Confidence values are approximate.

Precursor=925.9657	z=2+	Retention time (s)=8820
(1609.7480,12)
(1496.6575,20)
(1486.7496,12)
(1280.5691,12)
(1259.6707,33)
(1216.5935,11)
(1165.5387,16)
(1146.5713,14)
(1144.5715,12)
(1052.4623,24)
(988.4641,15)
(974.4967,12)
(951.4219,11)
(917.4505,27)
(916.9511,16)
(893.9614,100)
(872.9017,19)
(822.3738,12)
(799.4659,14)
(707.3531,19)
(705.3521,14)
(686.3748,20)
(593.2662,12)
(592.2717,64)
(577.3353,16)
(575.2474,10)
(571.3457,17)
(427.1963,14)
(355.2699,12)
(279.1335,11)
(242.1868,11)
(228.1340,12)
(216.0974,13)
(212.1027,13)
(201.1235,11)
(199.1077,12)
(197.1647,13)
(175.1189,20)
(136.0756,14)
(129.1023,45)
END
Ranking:
* KLLTDDITEDALNSM[+15.9949]R	99%
PTMs: oxidation on M15; Formula: C76H131N21O30S; Error: +4.2 ppm; Cleavages seen: 9 of 15; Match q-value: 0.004; Termini: one end was not made by the enzyme; Order not fixed by the main ion series: K1-L2, T4-D5, A11-M15
Peak identities: 175.1189 y1 | 242.1868 b2 | 355.2699 b3 | 571.3457 b5 | 686.3748 b6 | 707.3531 y6 | 799.4659 b7 | 822.3738 y7 | 893.9614 parent-CH4SO^2 | 916.9511 parent-H2O^2 | 917.4505 parent-NH3^2 | 951.4219 y8 | 988.4641 y9-CH4SO | 1052.4623 y9 | 1144.5715 b10 | 1165.5387 y10 | 1280.5691 y11 | 1496.6575 y13 | 1609.7480 y14

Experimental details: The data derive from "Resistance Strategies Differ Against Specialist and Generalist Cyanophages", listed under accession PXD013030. Sample conditions: organism: Synechococcus; treatment: cyanophage infection. The digest was prepared with trypsin. These are HCD spectra acquired on Q Exactive.